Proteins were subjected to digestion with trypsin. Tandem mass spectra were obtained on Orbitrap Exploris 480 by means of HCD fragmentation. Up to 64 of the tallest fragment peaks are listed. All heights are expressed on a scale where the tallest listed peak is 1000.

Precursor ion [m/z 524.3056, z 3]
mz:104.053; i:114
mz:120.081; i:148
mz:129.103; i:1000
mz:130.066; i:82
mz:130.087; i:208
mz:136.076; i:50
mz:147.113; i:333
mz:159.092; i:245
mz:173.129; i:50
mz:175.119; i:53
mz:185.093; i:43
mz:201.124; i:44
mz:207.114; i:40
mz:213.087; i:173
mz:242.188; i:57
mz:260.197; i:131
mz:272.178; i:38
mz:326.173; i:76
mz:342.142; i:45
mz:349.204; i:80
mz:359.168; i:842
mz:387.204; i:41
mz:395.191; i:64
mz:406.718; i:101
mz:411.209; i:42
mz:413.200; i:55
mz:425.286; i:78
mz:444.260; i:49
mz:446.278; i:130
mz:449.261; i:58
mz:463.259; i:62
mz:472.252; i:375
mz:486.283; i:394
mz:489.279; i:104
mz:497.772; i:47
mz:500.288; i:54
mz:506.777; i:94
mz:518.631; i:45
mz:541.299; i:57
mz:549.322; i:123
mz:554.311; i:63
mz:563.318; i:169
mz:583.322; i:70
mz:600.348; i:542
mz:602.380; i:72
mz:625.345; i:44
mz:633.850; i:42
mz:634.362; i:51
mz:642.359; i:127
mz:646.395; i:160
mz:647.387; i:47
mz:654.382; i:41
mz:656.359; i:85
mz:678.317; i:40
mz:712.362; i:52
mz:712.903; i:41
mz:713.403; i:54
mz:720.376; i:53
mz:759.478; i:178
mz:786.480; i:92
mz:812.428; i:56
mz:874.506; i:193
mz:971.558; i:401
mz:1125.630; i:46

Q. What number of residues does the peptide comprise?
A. Number of residues: 13.

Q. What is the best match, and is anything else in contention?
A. RSDIKPDLSIWLK
Estimated probability: 99%

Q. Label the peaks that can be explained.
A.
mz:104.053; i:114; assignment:n/a
mz:120.081; i:148; assignment:n/a
mz:129.103; i:1000; assignment:y1-H2O
mz:130.066; i:82; assignment:n/a
mz:130.087; i:208; assignment:y1-NH3
mz:136.076; i:50; assignment:n/a
mz:147.113; i:333; assignment:y1
mz:159.092; i:245; assignment:imm W
mz:173.129; i:50; assignment:LS-CO internal
mz:175.119; i:53; assignment:n/a
mz:185.093; i:43; assignment:PD-CO internal
mz:201.124; i:44; assignment:LS internal
mz:207.114; i:40; assignment:n/a
mz:213.087; i:173; assignment:PD internal
mz:242.188; i:57; assignment:y2-H2O
mz:260.197; i:131; assignment:y2
mz:272.178; i:38; assignment:n/a
mz:326.173; i:76; assignment:PDL internal
mz:342.142; i:45; assignment:b3-NH3
mz:349.204; i:80; assignment:b6^2+
mz:359.168; i:842; assignment:b3
mz:387.204; i:41; assignment:SIW internal
mz:395.191; i:64; assignment:n/a
mz:406.718; i:101; assignment:b7^2+
mz:411.209; i:42; assignment:n/a
mz:413.200; i:55; assignment:n/a
mz:425.286; i:78; assignment:n/a
mz:444.260; i:49; assignment:a4
mz:446.278; i:130; assignment:y3
mz:449.261; i:58; assignment:n/a
mz:463.259; i:62; assignment:b8^2+
mz:472.252; i:375; assignment:b4
mz:486.283; i:394; assignment:y8^2+
mz:489.279; i:104; assignment:n/a
mz:497.772; i:47; assignment:b9-H2O^2+
mz:500.288; i:54; assignment:LSIW internal
mz:506.777; i:94; assignment:b9^2+
mz:518.631; i:45; assignment:parent-NH3^3+
mz:541.299; i:57; assignment:n/a
mz:549.322; i:123; assignment:n/a
mz:554.311; i:63; assignment:b10-H2O^2+
mz:563.318; i:169; assignment:b10^2+
mz:583.322; i:70; assignment:b5-NH3
mz:600.348; i:542; assignment:b5
mz:602.380; i:72; assignment:n/a
mz:625.345; i:44; assignment:n/a
mz:633.850; i:42; assignment:n/a
mz:634.362; i:51; assignment:n/a
mz:642.359; i:127; assignment:n/a
mz:646.395; i:160; assignment:y5
mz:647.387; i:47; assignment:n/a
mz:654.382; i:41; assignment:n/a
mz:656.359; i:85; assignment:b11^2+
mz:678.317; i:40; assignment:n/a
mz:712.362; i:52; assignment:n/a
mz:712.903; i:41; assignment:b12^2+
mz:713.403; i:54; assignment:b12^2+ 13C
mz:720.376; i:53; assignment:n/a
mz:759.478; i:178; assignment:y6
mz:786.480; i:92; assignment:n/a
mz:812.428; i:56; assignment:b7
mz:874.506; i:193; assignment:y7
mz:971.558; i:401; assignment:y8
mz:1125.630; i:46; assignment:b10

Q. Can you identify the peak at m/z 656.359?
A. You are looking at b11^2+ at m/z 656.359, which corresponds to the first 11 residues (RSDIKPDLSIW), charge 2+.

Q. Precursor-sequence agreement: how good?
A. With a calculated m/z of 524.3032, the error comes to +4.5 ppm.

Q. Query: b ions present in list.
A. b3, b4, b5, b6, b7, b8, b9, b10, b11 and b12.